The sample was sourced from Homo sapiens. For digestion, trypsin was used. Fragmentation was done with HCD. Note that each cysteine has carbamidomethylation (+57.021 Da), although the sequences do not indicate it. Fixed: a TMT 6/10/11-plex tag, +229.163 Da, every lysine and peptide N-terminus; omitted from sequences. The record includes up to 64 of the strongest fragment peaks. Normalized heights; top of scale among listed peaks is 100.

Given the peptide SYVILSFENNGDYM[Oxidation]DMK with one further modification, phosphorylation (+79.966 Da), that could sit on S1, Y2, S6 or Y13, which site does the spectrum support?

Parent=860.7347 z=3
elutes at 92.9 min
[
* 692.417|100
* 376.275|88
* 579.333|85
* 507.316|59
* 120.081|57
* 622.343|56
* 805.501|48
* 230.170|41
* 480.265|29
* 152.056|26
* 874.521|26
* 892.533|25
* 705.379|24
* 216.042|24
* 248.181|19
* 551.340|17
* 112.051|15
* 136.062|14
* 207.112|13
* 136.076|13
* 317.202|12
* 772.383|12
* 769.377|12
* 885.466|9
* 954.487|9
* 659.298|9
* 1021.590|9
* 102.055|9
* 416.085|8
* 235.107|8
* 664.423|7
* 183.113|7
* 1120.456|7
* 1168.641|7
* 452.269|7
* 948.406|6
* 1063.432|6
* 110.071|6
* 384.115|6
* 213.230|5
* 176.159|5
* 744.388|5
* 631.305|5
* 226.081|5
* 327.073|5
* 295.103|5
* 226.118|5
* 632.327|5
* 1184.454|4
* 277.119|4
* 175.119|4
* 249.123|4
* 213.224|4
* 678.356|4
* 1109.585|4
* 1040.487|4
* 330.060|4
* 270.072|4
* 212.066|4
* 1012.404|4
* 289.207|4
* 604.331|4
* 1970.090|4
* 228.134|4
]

Answer: Y13 (SYVILSFENNGDY[Phospho]M[Oxidation]DMK). b6 at 892.533, b8 at 1168.641 and y7 at 1184.454 will fit Y13 but will not fit S6. Y13 fits b3 at 579.333, b4 at 692.417 and b5 at 805.501; the alternative, Y2, fails to. Placement on Y13 fits b3 at 579.333, b4 at 692.417 and b5 at 805.501; placement on S1 does not.

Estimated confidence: 99%
Matched peaks: 376.275 -> y1, 507.316 -> y2, 622.343 -> y3, 769.377 -> y4, 1012.404 -> y5, 1184.454 -> y7, 317.202 -> b1, 480.265 -> b2, 579.333 -> b3, 692.417 -> b4, 805.501 -> b5, 892.533 -> b6, 1168.641 -> b8, 604.331 -> y3-H2O, 705.379 -> y4-CH4SO, 948.406 -> y5-CH4SO, 1063.432 -> y6-CH4SO, 1120.456 -> y7-CH4SO, 874.521 -> b6-H2O, 1021.590 -> b7-H2O, 289.207 -> a1, 452.269 -> a2, 551.340 -> a3, 664.423 -> a4, 207.112 -> internal SF-CO, 235.107 -> internal SF, 249.123 -> internal FE-CO, 277.119 -> internal FE, 416.085 -> internal GDY[Phospho], 102.055 -> immonium E, 120.081 -> immonium F, 136.076 -> immonium Y, 216.042 -> immonium Y(ph), 230.170 -> cleaved tag